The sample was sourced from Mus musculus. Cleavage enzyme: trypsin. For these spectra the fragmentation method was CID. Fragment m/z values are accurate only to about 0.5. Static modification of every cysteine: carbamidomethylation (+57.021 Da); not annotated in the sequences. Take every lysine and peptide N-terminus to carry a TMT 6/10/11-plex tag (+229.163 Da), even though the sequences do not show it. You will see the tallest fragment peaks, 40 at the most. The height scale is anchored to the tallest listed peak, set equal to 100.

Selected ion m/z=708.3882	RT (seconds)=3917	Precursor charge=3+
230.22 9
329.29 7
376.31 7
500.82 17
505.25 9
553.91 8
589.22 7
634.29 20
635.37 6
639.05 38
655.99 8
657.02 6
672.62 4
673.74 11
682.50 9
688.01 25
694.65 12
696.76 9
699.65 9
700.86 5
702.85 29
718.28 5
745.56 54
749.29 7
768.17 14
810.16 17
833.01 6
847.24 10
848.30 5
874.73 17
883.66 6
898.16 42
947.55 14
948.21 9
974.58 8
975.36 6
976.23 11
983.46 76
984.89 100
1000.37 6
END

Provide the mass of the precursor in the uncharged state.
2122.143 Da, from (m/z − 1.00728) × 3.

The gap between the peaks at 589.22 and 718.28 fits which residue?
The residue matching the gap of 129.06 is glutamate (E), residue mass 129.04.

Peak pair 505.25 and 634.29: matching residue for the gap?
Gap of 129.04 observed, consistent with residue mass 129.04 for glutamate (E).

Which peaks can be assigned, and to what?
y1 376.31
y2 505.25
y3 634.29
y4 749.29
y5^2+ 553.91
y7^2+ 639.05
y9^2+ 768.17
y11^2+ 898.16
b1 329.29
b3 589.22
b4 718.28
b5 847.24
b8^2+ 688.01
b9^2+ 745.56
b10^2+ 810.16
b11^2+ 874.73
y3 M+1 635.37
b5 M+1 848.30

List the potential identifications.
VMEEEGLKDEEK
Est. probability: 99%

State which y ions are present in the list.
y1, y2, y3, y4, y5, y7, y9 and y11.

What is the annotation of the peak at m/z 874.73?
m/z 874.73 is due to b11^2+, that is, the first 11 residues (VMEEEGLKDEE), charge 2+.

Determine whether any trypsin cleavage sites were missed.
Cleavage did not occur after K8; the total is 1.

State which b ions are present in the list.
b1, b3, b4, b5, b8, b9, b10 and b11.